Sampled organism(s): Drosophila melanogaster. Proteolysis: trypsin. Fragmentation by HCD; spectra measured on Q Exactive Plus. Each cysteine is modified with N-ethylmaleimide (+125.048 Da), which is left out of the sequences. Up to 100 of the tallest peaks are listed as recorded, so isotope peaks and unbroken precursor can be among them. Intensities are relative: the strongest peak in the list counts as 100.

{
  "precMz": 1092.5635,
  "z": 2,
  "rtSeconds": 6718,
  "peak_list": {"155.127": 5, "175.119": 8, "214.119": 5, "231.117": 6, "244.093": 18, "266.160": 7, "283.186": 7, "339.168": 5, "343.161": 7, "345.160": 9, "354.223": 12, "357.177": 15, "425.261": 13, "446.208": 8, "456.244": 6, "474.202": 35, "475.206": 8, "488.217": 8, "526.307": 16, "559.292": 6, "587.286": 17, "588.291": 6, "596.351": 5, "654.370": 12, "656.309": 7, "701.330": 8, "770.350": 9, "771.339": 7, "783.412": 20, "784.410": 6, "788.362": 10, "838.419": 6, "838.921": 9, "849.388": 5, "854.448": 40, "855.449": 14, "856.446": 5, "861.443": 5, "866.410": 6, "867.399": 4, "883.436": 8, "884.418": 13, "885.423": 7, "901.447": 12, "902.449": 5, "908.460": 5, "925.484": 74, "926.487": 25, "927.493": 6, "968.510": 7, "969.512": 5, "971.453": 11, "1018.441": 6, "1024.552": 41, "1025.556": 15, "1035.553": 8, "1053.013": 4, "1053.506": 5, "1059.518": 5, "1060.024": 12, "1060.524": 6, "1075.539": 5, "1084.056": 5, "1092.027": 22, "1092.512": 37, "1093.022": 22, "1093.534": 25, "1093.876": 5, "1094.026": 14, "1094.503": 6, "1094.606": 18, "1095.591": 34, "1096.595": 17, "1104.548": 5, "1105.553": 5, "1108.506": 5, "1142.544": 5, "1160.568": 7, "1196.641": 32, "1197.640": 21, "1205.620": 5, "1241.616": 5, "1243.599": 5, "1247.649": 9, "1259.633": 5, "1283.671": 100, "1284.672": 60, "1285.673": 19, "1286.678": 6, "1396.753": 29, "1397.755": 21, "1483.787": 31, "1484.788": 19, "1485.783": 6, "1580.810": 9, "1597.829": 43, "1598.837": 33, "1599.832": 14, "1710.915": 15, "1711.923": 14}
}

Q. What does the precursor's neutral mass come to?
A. The neutral mass is 2183.112 Da, from (m/z − 1.00728) × 2.

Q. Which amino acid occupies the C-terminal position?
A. Lysine (K)

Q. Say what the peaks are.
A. 155.127 y1; 283.186 y2; 354.223 y3; 425.261 y4; 526.307 y5; 654.370 y6; 783.412 y7; 854.448 y8; 925.484 y9; 1024.552 y10; 1095.591 y11; 1196.641 y12; 1283.671 y13; 1396.753 y14; 1483.787 y15; 1597.829 y16; 1710.915 y17; 231.117 b2; 345.160 b3; 474.202 b4; 587.286 b5; 701.330 b6; 788.362 b7; 901.447 b8; 1160.568 b11; 1259.633 b12; 266.160 y2-NH3; 908.460 y9-NH3; 1580.810 y16-NH3; 770.350 b7-H2O; 771.339 b7-NH3; 883.436 b8-H2O; 884.418 b8-NH3; 971.453 b9-NH3; 1142.544 b11-H2O; 1241.616 b12-H2O; 446.208 a4; 559.292 a5; 214.119 internal VN; 244.093 internal NE; 339.168 internal NEL-H2O; 343.161 internal VNE; 357.177 internal NEL; 456.244 internal VNEL; 475.206 b4 M+1; 588.291 b5 M+1; 784.410 y7 M+1; 855.449 y8 M+1; 856.446 y8 M+2; 885.423 b8-NH3 M+1; 902.449 b8 M+1; 926.487 y9 M+1; 927.493 y9 M+2; 1025.556 y10 M+1; 1096.595 y11 M+1; 1197.640 y12 M+1; 1284.672 y13 M+1; 1285.673 y13 M+2; 1286.678 y13 M+3; 1397.755 y14 M+1; 1484.788 y15 M+1; 1485.783 y15 M+2; 1598.837 y16 M+1; 1599.832 y16 M+2; 1711.923 y17 M+1

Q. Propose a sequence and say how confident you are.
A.
#1 MVNELNSLSTAVAAEQTAAQK(+8) (confidence 0.99)

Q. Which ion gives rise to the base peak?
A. Ion y13 is the peak at m/z 1283.671: the last 13 residues (STAVAAEQTAAQK), charge 1+.

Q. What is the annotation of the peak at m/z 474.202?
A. Ion: b4. m/z: 474.202. Corresponds to the first 4 residues (MVNE), charge 1+.

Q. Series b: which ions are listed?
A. b2, b3, b4, b5, b6, b7, b8, b11 and b12.